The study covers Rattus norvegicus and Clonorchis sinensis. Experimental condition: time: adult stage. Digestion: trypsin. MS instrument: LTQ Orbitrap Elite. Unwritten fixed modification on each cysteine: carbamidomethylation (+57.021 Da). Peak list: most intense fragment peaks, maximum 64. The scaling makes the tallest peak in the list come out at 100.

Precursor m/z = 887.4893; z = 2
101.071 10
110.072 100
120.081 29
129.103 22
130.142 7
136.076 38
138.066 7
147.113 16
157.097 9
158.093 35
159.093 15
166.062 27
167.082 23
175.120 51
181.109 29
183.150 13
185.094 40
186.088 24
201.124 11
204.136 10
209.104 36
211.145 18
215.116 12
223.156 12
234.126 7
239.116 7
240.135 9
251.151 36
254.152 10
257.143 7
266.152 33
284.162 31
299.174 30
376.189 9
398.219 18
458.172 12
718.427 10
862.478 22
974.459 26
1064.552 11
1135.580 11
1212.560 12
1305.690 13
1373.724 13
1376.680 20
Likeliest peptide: NAIVAGLASDGSPLYVAR
P(correct): 90%
Molecular formula: C78H128N22O25
Mass error: +12.4 ppm
Backbone bonds with an ion: 8 of 17
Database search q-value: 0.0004
From protein: Uncharacterized protein (CLF_107275, G7YGH4)
Species: Clonorchis sinensis
Neutral mass: 1772.964 Da
Order not fixed by the main ion series: N1-A2, V4-A5, G6-L7, S9-D10, G11-S12, P13-A17
Matched peaks:
175.120 → y1
718.427 → y6
862.478 → y8
1064.552 → y10
1135.580 → y11
1305.690 → y13
186.088 → b2
299.174 → b3
158.093 → a2
136.076 → imm(Y)